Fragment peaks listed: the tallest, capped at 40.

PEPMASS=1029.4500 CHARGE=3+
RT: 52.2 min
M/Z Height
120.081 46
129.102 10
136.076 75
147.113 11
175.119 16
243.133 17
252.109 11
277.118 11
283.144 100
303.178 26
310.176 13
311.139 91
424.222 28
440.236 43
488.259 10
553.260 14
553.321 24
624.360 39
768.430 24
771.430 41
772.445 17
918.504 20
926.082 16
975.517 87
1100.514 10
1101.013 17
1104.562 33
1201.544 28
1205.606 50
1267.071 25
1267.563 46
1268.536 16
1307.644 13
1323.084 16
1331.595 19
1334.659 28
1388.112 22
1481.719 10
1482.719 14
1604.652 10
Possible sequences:
#1 YFLEMSDTKDMNEFETEGFFALHQR selected as M+1 90%
Molecular formula: C138H197N33O44S2
Bond coverage: 17 of 24
Labelled peaks:
mz,ion
175.119,y1
303.178,y2
440.236,y3
553.321,y4
624.360,y5
771.430,y6
918.504,y7
975.517,y8
488.259,y8++
1104.562,y9
1205.606,y10
1334.659,y11
1481.719,y12
1100.514,y18++
1201.544,y20++
1267.071,y21++
1331.595,y22++
1388.112,y23++
311.139,b2
424.222,b3
553.260,b4
1604.652,b13
1323.084,y22-NH3++
283.144,a2
243.133,internal LE
277.118,internal EF
120.081,immonium F
136.076,immonium Y
1101.013,y18++ 13C
1267.563,y21++ 13C
1482.719,y12 13C

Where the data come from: The specimen is from Homo sapiens. Digestion of the proteins employed trypsin. Fragmentation was done with HCD.